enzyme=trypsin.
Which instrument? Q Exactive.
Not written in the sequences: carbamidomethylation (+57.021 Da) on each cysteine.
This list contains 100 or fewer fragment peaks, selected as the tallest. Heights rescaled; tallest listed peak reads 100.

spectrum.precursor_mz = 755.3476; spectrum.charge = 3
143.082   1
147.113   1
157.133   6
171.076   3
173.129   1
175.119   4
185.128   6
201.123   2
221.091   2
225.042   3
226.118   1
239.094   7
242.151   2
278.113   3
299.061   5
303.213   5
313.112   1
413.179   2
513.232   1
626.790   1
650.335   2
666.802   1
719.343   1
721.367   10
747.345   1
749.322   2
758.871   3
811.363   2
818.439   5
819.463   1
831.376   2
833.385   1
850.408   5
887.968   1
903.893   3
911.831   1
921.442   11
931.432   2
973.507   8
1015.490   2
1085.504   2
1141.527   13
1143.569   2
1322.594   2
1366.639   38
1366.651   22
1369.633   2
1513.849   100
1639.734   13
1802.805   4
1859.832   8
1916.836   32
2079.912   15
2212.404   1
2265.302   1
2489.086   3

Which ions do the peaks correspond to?
| m/z | ion |
|---|---|
| 175.119 | y1 |
| 303.213 | y2 |
| 650.335 | y5 |
| 721.367 | y6 |
| 850.408 | y7 |
| 921.442 | y8 |
| 1141.527 | y10 |
| 1366.639 | y12 |
| 1639.734 | y15 |
| 1802.805 | y16 |
| 1859.832 | y17 |
| 1916.836 | y18 |
| 2079.912 | y19 |
| 185.128 | b2 |
| 811.363 | b8 |
| 833.385 | y7-NH3 |
| 626.790 | y11-NH3++ |
| 747.345 | y14-NH3++ |
| 157.133 | a2 |
| 221.091 | internal YG |
| 226.118 | internal PQ |
| 278.113 | internal YGG |

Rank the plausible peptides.
LAYGGYEGSPQGYAEASMEKR (confidence 99%)

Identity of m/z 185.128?
The peak at m/z 185.128 comes from b2, that is, the first 2 residues (LA), charge 1+.

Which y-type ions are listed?
y1, y2, y5, y6, y7, y8, y10, y12, y15, y16, y17, y18 and y19.

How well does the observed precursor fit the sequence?
The calculated m/z equals 755.3478; accordingly, the error equals -0.3 ppm.

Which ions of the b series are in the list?
b2 and b8.